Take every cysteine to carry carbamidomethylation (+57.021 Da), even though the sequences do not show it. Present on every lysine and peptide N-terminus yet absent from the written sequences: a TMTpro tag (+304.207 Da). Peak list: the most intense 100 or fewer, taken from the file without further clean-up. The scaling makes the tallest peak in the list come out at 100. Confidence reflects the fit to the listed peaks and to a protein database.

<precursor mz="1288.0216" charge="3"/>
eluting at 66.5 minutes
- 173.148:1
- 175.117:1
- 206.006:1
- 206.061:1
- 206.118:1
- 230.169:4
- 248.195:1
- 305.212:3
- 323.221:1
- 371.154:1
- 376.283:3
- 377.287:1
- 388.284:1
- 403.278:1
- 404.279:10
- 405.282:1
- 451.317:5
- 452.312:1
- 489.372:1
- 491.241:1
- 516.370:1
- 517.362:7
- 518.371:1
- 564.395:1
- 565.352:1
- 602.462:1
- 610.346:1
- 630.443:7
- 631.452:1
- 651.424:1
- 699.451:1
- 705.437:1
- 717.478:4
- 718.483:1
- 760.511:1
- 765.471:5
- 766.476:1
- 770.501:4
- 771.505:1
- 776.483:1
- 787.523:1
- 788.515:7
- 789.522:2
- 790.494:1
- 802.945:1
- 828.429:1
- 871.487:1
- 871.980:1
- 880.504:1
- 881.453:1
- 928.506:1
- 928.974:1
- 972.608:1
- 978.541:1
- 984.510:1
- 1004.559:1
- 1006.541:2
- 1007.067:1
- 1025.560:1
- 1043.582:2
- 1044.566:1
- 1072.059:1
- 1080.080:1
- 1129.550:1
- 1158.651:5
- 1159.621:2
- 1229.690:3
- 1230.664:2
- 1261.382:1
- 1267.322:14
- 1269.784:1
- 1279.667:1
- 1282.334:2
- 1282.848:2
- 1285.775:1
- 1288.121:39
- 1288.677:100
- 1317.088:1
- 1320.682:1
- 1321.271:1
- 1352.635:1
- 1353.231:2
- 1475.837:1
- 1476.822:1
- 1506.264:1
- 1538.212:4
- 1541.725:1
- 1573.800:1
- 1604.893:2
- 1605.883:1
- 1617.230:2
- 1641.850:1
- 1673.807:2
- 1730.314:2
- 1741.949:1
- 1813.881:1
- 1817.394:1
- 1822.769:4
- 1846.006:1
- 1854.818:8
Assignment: VIISAPSADAPM(ox)FVMGVNHEKYDNSLK (70%) / VIISAPSADAPMFVM(ox)GVNHEKYDNSLK (30%)
Localization is not certain.
Species: Homo sapiens
Measured neutral mass: 3861.043 Da
Ions assigned for the first candidate: {"305.212": "whole tag", "371.154": "int. PSAD", "376.283": "a1", "377.287": "a1 isotope", "404.279": "b1", "405.282": "b1 isotope", "451.317": "y1", "489.372": "a2", "517.362": "b2", "564.395": "y2", "602.462": "a3", "630.443": "b3", "631.452": "b3 isotope", "651.424": "y3", "699.451": "b4-H2O", "717.478": "b4", "718.483": "b4 isotope", "765.471": "y4", "766.476": "y4 isotope", "770.501": "b5-H2O", "771.505": "b5-H2O isotope", "788.515": "b5", "789.522": "b5 isotope", "802.945": "y8^2+", "871.487": "y9^2+", "880.504": "y5", "928.506": "y10^2+", "972.608": "b7", "1006.541": "y12^2+", "1025.560": "y6-H2O", "1043.582": "y6", "1072.059": "y13^2+", "1158.651": "b9", "1229.690": "b10", "1282.334": "parent-NH3^3+", "1475.837": "y7", "1604.893": "y8", "1605.883": "y8 isotope", "1741.949": "y9"}

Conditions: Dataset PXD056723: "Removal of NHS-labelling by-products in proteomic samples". The study's record names Homo sapiens and Bos taurus. Conditions of this sample: strain: Expi293; material: cell line tryptic peptides; treatment: Tris quench. Enzymatic digestion was performed using trypsin. Data were collected with HCD fragmentation on Orbitrap Ascend.